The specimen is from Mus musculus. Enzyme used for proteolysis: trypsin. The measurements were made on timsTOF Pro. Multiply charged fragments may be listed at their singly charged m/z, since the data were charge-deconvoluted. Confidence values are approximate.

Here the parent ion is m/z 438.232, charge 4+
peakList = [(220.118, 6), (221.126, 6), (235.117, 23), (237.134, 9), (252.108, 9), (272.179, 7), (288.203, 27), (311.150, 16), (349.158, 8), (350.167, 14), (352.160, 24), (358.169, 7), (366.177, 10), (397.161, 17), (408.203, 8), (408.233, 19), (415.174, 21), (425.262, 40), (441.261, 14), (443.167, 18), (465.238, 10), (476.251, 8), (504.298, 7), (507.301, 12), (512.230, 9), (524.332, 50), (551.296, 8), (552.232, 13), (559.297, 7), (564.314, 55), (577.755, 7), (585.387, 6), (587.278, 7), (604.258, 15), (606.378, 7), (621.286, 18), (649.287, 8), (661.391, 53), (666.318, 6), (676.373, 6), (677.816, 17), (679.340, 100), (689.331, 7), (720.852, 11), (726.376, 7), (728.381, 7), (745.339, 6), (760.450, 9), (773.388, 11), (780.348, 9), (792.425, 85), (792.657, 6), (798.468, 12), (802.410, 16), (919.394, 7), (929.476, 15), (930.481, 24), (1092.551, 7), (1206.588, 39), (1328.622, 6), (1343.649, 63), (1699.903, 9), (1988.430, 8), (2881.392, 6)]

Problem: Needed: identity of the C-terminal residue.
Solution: R (arginine).

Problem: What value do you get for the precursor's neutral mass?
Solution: The value is 1748.899 Da, the product of (m/z − 1.00728) and 4.

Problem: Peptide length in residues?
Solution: 14 residues in total.

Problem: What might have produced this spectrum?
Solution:
1. VPLPHNYHIDFEIR (99%)

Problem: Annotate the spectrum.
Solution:
288.203  y2
366.177  int HID
415.174  int HNY
552.232  int HNYH
559.297  int PLPHN
564.314  y4
649.287  int PHNYH
679.340  y5
720.852  y11++
792.425  y6
929.476  y7
1092.551  y8
1206.588  y9
1343.649  y10

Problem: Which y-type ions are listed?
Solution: y2, y4, y5, y6, y7, y8, y9, y10 and y11.

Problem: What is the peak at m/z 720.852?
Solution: m/z 720.852 is labelled y11++, which refers to the last 11 residues (PHNYHIDFEIR), charge 2+.

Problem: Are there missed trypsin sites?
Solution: Zero.